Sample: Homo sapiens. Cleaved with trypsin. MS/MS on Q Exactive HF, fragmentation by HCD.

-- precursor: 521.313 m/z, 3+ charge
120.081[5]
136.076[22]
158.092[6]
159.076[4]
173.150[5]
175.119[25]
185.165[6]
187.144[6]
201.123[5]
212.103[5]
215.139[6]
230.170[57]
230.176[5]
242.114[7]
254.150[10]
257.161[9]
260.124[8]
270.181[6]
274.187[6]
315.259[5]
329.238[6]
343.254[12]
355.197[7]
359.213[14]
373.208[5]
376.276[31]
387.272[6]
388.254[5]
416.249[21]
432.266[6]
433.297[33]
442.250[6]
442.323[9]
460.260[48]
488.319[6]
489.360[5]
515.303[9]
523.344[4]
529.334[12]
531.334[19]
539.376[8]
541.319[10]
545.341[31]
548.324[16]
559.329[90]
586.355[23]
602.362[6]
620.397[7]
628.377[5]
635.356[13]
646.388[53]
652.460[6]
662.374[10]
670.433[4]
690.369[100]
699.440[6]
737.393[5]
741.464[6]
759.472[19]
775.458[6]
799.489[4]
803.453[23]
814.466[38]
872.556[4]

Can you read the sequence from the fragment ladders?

A precursor at m/z 521.313 with charge 3+ means a neutral mass of 1560.917 Da.

The y ions, taken from the C-terminus, build up from water plus a proton (19.018):
y1 175.119: +156.101 = R
y2 274.187: +99.068 = V
y3 387.272: +113.085 = L/I
y4 488.319: +101.047 = T
y5 545.341: +57.022 = G
y6 646.388: +101.047 = T
y7 759.472: +113.084 = L/I
y8 872.556: +113.084 = L/I
Difference between MH+ and the last y ion: 689.37 = an open gap

b series from the N-terminal end, starting value H+ (1.007):
b1 359.213: +358.206 = E with the terminal +229.16
b2 460.260: +101.047 = T
b3 559.329: +99.069 = V
b4 690.369: +131.040 = M
b5 803.453: +113.084 = L/I

(tmt)-ETVMIITGTLVR, calculated mass 1560.911 Da, is the peptide that was matched. The steps do not tell L from I, so the letters chosen there are not shown by the ladders.

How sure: 0.99
What each peak is: b4 (690.369); b3 (559.329); cleaved tag (230.170); y6 (646.388); b2 (460.260); y5 (545.341); y1 (175.119); b5 (803.453); a3 (531.334); y7 (759.472); b1 (359.213); a4 (662.374); b3-H2O (541.319); y2-NH3 (257.161); p-H2O^3 (515.303); int TGT (260.124); int TGT-H2O (242.114); y4 (488.319); int IT (215.139); a2 (432.266); y2 (274.187); y11^2 (602.362); y1-NH3 (158.092); b2-H2O (442.250); int IT-CO (187.144); y7-H2O (741.464); y3 (387.272); a5 (775.458); int TV (201.123); int ITGT (373.208); y6-H2O (628.377); int TG (159.076); y8 (872.556)